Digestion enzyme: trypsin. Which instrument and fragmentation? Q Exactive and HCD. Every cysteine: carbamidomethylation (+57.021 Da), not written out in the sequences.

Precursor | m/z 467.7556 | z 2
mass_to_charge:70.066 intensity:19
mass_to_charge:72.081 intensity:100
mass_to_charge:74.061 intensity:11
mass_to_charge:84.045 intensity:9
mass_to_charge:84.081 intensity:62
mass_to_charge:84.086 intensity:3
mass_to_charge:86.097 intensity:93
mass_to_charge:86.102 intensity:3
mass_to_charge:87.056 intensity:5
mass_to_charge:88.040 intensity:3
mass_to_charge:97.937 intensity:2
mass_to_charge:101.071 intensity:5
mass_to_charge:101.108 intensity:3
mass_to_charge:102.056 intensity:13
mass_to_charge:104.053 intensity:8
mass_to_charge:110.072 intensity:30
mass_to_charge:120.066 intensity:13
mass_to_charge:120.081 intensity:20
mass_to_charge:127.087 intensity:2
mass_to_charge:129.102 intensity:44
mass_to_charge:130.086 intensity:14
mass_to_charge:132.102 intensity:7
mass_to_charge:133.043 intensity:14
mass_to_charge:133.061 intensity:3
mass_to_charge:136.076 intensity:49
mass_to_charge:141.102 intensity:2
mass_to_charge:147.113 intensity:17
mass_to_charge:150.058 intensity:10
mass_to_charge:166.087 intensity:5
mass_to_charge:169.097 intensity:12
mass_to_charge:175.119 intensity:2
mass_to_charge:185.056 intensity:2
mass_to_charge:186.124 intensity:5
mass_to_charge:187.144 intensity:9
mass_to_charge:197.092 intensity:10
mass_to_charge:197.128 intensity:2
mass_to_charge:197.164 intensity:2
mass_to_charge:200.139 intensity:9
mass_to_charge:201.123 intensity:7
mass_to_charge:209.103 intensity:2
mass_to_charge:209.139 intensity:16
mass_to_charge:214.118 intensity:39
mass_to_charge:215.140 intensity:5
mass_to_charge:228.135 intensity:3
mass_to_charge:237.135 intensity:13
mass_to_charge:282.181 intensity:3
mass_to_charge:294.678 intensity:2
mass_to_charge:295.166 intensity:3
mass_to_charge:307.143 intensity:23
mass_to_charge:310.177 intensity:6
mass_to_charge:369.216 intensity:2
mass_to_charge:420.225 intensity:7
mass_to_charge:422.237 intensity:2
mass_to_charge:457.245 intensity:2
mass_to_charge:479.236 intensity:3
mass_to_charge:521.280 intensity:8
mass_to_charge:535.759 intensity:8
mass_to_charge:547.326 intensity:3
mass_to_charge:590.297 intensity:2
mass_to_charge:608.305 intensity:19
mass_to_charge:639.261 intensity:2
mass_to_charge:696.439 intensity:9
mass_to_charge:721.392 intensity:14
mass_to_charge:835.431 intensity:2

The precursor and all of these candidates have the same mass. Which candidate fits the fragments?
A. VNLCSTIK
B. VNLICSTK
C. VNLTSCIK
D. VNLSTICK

D; VNLSTICK. Matching the b and y ions to the spectrum gives 5 for A, 5 for B, 6 for C and 8 for D.

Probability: 99%
What each peak is: 72.081 (V immonium); 74.061 (T immonium); 84.081 (K-17 immonium); 86.097 (L/I immonium); 87.056 (N immonium); 101.108 (K immonium); 129.102 (y1-18); 130.086 (y1-17); 133.043 (C(cam) immonium); 147.113 (y1); 186.124 (a2); 187.144 (internal TI-28); 197.092 (b2-17); 197.128 (internal TI-18); 200.139 (internal NL-28); 201.123 (internal LS); 214.118 (b2); 215.140 (internal TI); 228.135 (internal NL); 307.143 (y2); 310.177 (b3-17); 420.225 (y3); 521.280 (y4); 590.297 (y5-18); 608.305 (y5); 721.392 (y6); 835.431 (y7)